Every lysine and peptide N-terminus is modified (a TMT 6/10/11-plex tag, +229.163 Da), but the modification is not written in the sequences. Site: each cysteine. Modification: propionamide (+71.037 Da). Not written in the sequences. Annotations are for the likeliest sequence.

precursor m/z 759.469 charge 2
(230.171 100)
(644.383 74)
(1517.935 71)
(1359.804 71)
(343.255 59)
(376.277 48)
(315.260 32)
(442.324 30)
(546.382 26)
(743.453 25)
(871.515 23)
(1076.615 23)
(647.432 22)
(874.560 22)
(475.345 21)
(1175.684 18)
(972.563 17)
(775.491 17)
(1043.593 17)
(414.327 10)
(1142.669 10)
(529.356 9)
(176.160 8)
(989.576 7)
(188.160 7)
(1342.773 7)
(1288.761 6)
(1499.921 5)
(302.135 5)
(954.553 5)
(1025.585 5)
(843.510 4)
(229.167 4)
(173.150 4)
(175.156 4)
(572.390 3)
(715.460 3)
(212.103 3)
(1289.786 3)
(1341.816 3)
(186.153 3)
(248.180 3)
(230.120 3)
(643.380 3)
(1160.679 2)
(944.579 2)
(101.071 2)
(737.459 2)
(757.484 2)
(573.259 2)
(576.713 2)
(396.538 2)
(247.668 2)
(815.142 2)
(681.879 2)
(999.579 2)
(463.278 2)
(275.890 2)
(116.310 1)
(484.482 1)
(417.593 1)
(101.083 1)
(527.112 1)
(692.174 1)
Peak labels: 230.171 = whole tag, 644.383 = b(4), 1517.935 = prec, 343.255 = b(1), 376.277 = y(1), 315.260 = a(1), 442.324 = b(2), 546.382 = y(3), 743.453 = b(5), 871.515 = b(6), 1076.615 = y(8), 647.432 = y(4), 874.560 = y(6), 475.345 = y(2), 1175.684 = y(9), 972.563 = b(7), 775.491 = y(5), 1043.593 = b(8), 414.327 = a(2), 1142.669 = b(9), 529.356 = b(3), 989.576 = y(7), 302.135 = int. VSD, 954.553 = b(7)-H2O, 1025.585 = b(8)-H2O, 843.510 = a(6), 715.460 = a(5), 101.071 = imm Q, 757.484 = y(5)-H2O
Match: LVSDVQTAVK
Est. probability: 0.99
Modified residues: only the fixed ones | Chemical formula: C62[13C]8H122N14[15N]2O20 | Calculated monoisotopic mass: 1516.9230 Da | Share of listed intensity explained: 81% | Backbone bonds with an ion: 9 of 9 | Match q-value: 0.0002 | From protein: Prosaposin (Psap, Q61207) | Location: 203-212

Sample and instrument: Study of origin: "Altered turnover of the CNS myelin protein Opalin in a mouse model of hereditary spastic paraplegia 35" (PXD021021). The origin of the sample is Mus musculus. Recorded for this sample: material: brain myelin; mixed conditions: wild type and FA2H knockout at 6, 13 and 17 months. The digestion used trypsin. Mass spectrometer used: LTQ Orbitrap Velos. These are deconvoluted peaks, so an ion of higher charge, the precursor included, can appear at its 1+ m/z.